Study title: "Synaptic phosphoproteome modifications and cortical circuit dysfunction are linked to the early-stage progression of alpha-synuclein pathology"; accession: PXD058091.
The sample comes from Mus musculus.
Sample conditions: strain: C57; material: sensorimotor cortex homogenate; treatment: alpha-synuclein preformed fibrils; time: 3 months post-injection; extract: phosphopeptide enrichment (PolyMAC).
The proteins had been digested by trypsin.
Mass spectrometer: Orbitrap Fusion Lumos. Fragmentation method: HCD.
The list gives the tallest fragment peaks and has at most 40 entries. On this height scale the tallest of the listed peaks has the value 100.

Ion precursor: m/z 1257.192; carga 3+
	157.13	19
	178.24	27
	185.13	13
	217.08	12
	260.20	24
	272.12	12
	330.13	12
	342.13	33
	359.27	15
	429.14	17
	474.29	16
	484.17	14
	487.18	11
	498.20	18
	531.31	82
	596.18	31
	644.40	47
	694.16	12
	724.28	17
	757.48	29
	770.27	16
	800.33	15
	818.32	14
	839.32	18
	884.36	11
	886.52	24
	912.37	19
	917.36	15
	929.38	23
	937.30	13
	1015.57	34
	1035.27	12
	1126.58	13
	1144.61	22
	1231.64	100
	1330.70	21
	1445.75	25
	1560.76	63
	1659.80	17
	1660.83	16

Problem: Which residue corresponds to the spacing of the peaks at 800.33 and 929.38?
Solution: Measured gap 129.05 versus residue mass 129.04: a match to glutamate (E).

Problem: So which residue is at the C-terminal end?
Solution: Lysine [K].

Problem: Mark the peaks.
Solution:
260.20,y2 +LK
359.27,y3 +V
474.29,y4 +D
531.31,y5 +G
644.40,y6 +L
757.48,y7 +L
886.52,y8 +E
1015.57,y9 +E
1144.61,y10 +E
1231.64,y11 +S
1330.70,y12 +V
1445.75,y13 +D
1560.76,y14 +D
185.13,b2 +AL
800.33,b8
929.38,b9 +E
912.37,b9-17
157.13,a2
217.08,SE internal
272.12,GDV internal
330.13,VDD internal
342.13,DEP internal

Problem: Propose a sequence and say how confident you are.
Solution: ALENGEADEPS[+79.9663]FS[+79.9663]DPEDFVDDVSEEELLGDVLK
Chance of being right: 0.99
Close rivals: none

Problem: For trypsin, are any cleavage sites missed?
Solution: No missed cleavages.